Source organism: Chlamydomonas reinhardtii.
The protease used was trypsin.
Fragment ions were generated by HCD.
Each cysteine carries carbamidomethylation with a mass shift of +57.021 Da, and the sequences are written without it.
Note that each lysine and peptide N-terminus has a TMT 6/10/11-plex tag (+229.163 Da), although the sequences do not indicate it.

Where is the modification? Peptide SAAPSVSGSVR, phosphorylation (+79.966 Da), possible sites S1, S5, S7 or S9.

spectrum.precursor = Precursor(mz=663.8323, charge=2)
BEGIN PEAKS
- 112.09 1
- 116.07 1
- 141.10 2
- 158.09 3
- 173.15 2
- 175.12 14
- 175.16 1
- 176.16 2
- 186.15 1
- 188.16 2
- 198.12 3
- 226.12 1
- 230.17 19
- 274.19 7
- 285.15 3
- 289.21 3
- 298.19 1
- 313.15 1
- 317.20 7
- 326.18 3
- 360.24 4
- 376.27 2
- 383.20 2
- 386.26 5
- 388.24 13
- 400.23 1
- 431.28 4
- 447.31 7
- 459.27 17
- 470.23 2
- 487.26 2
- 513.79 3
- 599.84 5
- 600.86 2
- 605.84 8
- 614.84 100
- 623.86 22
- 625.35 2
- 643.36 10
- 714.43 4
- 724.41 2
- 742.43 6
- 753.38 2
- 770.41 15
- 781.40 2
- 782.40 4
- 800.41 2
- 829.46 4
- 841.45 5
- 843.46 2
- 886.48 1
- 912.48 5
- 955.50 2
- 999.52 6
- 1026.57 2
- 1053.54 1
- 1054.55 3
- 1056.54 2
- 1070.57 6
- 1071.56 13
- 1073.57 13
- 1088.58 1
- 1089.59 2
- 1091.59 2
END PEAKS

It sits on S9: SAAPSVSGS[Phospho]VR. What is seen for b7 at 829.46 and b8 at 886.48 fits S9 and does not fit S7. The modification must be on S9, not on S5, to fit b5 at 643.36, b6 at 742.43 and b7 at 829.46. The observation of b2 at 388.24, b3 at 459.27 and b5 at 643.36 is consistent with S9 and inconsistent with S1.

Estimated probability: 99%
Fragment ions: precursor-H3PO4^2+ at 614.84, tag ion at 230.17, b3 at 459.27, y8-H3PO4 at 770.41, y1 at 175.12, b2 at 388.24, b5 at 643.36, b1 at 317.20, y2 at 274.19, b6 at 742.43, y10-H3PO4 at 912.48, y9-H3PO4 at 841.45, b7 at 829.46, a3 at 431.28, a2 at 360.24, a6 at 714.43, a1 at 289.21, y1-NH3 at 158.09, b9-H3PO4 at 955.50, b5-H2O at 625.35, b6-H2O at 724.41, y5-H3PO4 at 487.26, y4-H3PO4 at 400.23, b8 at 886.48, immonium R-NH3 at 112.09